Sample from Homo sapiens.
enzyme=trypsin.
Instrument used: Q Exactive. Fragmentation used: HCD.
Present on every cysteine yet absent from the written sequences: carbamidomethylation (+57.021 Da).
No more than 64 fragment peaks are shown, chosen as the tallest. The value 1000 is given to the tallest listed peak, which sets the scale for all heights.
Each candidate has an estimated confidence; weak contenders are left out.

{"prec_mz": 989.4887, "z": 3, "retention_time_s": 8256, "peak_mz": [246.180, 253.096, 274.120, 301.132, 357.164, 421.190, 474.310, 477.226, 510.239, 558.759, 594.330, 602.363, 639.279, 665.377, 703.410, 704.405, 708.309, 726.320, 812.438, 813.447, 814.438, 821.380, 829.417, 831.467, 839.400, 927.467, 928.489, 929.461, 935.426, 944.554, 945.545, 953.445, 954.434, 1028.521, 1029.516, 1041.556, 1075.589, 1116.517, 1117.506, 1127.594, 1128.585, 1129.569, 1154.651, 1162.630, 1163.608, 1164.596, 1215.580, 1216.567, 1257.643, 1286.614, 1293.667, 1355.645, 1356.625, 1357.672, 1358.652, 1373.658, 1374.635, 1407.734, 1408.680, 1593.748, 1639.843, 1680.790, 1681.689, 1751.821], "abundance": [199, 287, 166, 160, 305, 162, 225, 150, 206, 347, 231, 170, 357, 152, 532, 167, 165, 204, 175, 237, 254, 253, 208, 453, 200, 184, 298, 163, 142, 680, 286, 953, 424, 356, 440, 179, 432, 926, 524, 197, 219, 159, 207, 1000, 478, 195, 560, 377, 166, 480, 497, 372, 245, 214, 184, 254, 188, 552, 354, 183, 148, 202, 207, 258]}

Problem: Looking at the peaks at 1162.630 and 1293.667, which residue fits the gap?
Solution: For a gap of 131.037, the match is methionine (M), with residue mass 131.040.

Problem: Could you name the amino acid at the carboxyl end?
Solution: It is lysine (K).

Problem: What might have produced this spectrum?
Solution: DHSVAESLNYVASWNMSMLQTQDLVK (very strong, 99%)

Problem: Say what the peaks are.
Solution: 246.180 [y2], 602.363 [y5], 703.410 [y6], 831.467 [y7], 944.554 [y8], 1075.589 [y9], 1162.630 [y10], 1293.667 [y11], 1407.734 [y12], 1164.596 [y20 2+], 1357.672 [y24 2+], 253.096 [b2], 510.239 [b5], 639.279 [b6], 726.320 [b7], 839.400 [b8], 953.445 [b9], 477.226 [b9 2+], 1116.517 [b10], 558.759 [b10 2+], 1215.580 [b11], 1286.614 [b12], 1373.658 [b13], 813.447 [y7-H2O], 814.438 [y7-NH3], 421.190 [b4-H2O], 708.309 [b7-H2O], 821.380 [b8-H2O], 935.426 [b9-H2O], 1355.645 [b13-H2O], 1356.625 [b13-NH3], 274.120 [int. SW], 301.132 [int. WN]
Another precursor seems to contribute: DSLPVCPVDASGCFTTEVTDFAGQYVK/3 at m/z 988.47, with 594.330 [y5], 812.438 [y7], 927.467 [y8], 1028.521 [y9], 1127.594 [y10]